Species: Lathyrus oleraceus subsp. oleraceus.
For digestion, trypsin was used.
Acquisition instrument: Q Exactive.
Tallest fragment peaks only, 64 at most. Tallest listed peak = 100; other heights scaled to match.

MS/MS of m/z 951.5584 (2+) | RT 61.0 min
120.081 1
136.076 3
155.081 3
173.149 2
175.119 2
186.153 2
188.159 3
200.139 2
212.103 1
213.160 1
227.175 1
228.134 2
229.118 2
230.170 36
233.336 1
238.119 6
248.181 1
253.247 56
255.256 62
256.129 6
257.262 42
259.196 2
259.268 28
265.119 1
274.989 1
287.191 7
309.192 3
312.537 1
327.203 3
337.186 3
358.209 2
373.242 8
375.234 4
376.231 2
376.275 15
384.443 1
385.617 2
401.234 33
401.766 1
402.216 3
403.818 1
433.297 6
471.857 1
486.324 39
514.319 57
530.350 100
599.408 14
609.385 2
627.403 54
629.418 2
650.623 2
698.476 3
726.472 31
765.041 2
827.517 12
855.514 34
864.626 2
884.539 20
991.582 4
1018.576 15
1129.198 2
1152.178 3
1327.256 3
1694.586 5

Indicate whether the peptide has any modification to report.
Modified: yes (a TMT 6/10/11-plex tag on the N-terminus and a TMT 6/10/11-plex tag on K14).

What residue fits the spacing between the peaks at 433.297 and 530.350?
For a gap of 97.053, the match is proline (P), with residue mass 97.053.

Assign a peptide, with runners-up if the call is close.
[TMT6plex]-GNLIVEYPGTVPGK[TMT6plex]
Posterior probability: 0.98
Other candidates: none in contention

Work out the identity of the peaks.
136.076,Y immonium
155.081,internal PG
200.139,internal NL-CO
213.160,internal IV
227.175,internal LI
228.134,internal NL
229.118,internal VE
230.170,intact tag
238.119,internal PGT-H2O
256.129,internal PGT
259.196,a1
287.191,b1
373.242,a2
376.275,y1
401.234,b2
433.297,y2
486.324,a3
514.319,b3
530.350,y3
599.408,a4
627.403,b4
629.418,y4
698.476,a5
726.472,b5
827.517,a6
855.514,b6
884.539,y7
1018.576,b7

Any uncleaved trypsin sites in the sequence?
The peptide contains none.

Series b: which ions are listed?
b1, b2, b3, b4, b5, b6 and b7.